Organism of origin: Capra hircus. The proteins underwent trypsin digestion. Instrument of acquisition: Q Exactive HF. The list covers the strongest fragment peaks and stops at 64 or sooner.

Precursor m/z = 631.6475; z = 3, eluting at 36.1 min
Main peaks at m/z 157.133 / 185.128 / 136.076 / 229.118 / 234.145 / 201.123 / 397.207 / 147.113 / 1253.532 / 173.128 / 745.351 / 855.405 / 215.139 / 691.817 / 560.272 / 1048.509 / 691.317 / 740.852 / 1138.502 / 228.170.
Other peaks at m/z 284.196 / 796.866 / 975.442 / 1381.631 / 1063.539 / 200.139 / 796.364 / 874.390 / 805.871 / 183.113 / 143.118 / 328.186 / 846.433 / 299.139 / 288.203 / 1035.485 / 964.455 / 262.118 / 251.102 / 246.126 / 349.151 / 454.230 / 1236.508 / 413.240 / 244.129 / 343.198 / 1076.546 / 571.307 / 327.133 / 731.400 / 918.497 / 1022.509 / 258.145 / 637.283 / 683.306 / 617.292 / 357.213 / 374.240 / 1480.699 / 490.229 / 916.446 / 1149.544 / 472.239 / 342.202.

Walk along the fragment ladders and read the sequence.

Since the precursor at m/z 631.6475 has charge 3+, its neutral mass is 1891.921 Da.

Starting from water plus a proton (19.018), the y series reads from the C-terminus:
y1 147.113: +128.095 = K
y2 234.145: +87.032 = S
y3 397.207: +163.062 = Y
y4 560.272: +163.065 = Y
y6 745.351: +185.079 = a gap that may be A + N, or G + Q (this step gives no order)
y7 874.390: +129.039 = E
y8 975.442: +101.052 = T
y9 1138.502: +163.060 = Y
y10 1253.532: +115.030 = D
y11 1381.631: +128.099 = K
y12 1480.699: +99.068 = V
End of the y ladder to MH+: 412.23 = an open gap

From a start of one proton (1.007), the b ions read from the N-terminal end:
b2 185.128: +184.121 = a gap that may be A + L/I (this step gives no order)
b3 284.196: +99.068 = V
b4 413.240: +129.044 = E
b? 918.497: +505.257 = an open gap

Sequence with mass gaps: [184.121 Da]VEVKDYTE[185.079 Da]YYSK.

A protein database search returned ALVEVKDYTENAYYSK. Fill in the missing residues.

184.121: AL, 184.121 by calculation
185.079: NA, 185.080 by calculation
Calculated mass 1891.920 Da; observed 1891.921 Da.

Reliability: 99%
Identified fragments: a(2) at 157.133; b(2) at 185.128; imm(Y) at 136.076; internal VE at 229.118; y(2) at 234.145; internal VE-CO at 201.123; y(3) at 397.207; y(1) at 147.113; y(10) at 1253.532; y(6) at 745.351; y(11)++ isotope at 691.817; y(4) at 560.272; y(11)++ at 691.317; y(12)++ at 740.852; y(9) at 1138.502; internal VK at 228.170; b(3) at 284.196; y(13)-NH3++ at 796.866; y(8) at 975.442; y(11) at 1381.631; y(13)-H2O++ at 796.364; y(7) at 874.390; internal VEV at 328.186; internal YY-CO at 299.139; internal YS at 251.102; internal NAY at 349.151; y(10)-NH3 at 1236.508; b(4) at 413.240; internal KD at 244.129; internal VKD at 343.198; internal YY at 327.133; b(8) at 918.497; internal EVK at 357.213; y(12) at 1480.699; internal EVKD at 472.239; internal LVE at 342.202